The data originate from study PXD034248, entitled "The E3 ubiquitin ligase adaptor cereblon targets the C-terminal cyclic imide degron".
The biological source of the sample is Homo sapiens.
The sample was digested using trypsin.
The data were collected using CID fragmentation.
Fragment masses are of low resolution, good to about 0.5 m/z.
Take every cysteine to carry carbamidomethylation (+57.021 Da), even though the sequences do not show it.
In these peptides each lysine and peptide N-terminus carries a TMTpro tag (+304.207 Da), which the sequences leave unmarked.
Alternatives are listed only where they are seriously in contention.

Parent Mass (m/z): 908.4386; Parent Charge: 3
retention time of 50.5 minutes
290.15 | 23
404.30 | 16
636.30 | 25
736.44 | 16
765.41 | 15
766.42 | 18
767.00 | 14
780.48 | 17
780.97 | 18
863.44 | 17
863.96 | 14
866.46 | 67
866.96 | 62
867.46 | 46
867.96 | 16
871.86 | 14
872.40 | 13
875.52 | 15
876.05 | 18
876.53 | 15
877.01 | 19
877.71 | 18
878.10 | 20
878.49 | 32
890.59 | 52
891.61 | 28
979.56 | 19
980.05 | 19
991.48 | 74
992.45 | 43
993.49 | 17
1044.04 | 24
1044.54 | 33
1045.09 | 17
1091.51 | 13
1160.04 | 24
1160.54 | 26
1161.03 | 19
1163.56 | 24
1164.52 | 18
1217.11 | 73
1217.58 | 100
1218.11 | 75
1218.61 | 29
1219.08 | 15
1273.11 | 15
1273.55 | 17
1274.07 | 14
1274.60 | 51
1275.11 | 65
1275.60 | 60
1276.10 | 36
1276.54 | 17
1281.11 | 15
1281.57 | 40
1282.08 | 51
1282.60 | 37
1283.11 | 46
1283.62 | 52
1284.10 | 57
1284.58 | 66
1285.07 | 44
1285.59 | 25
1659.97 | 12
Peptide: VHKECCHGDLLECADDR isolated at M+1, 0.99
Modified residues: only the fixed ones
Elemental formula: C99[13C]14H182N30[15N]4O37S3
Calculated monoisotopic mass: 2721.2918 Da
Explained intensity: 30%
Cleavages seen: 10 of 16
Protein's organism: Bos taurus
Precursor neutral mass: 2722.294 Da (M+1 peak)
Residues whose order the peaks leave open: E4-H7, G8-D9, C13-D15
Fragment ions: y2 290.15; b1 404.30; y5 636.30; y6 765.41; b7^2 780.48; b9^2 866.46; y14^2 875.52; y7 878.49; b11^2 979.56; y8 991.48; y8 13C 992.45; b12^2 1044.04; y15^2 1091.51; y16^2 or b14^2 1160.04; y10 1163.56; y10 13C 1164.52; b15^2 1217.58; b16^2 1274.60